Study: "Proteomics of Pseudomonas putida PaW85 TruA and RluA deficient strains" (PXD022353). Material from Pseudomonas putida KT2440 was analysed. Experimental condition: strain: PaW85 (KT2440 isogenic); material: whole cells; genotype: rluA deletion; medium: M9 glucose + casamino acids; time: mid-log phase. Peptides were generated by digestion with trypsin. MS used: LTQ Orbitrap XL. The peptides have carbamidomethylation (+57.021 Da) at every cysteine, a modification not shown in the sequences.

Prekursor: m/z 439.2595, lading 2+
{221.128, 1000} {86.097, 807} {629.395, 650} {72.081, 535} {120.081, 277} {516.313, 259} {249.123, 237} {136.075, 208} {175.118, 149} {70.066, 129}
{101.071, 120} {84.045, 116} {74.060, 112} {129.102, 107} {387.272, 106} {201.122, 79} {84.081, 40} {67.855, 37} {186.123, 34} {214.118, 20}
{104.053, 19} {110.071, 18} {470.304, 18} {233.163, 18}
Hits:
1. TFLEIVR (medium)
2. TFIEIVR (very low)
Precursor neutral mass: 876.504 Da
Peaks accounted for (first sequence):
mz,ion
72.081,Imm-V
74.060,a1
84.045,Imm-E-H2O
86.097,Imm-L/I
120.081,Imm-F
175.118,y1
221.128,a2
249.123,b2
387.272,y3
516.313,y4
629.395,y5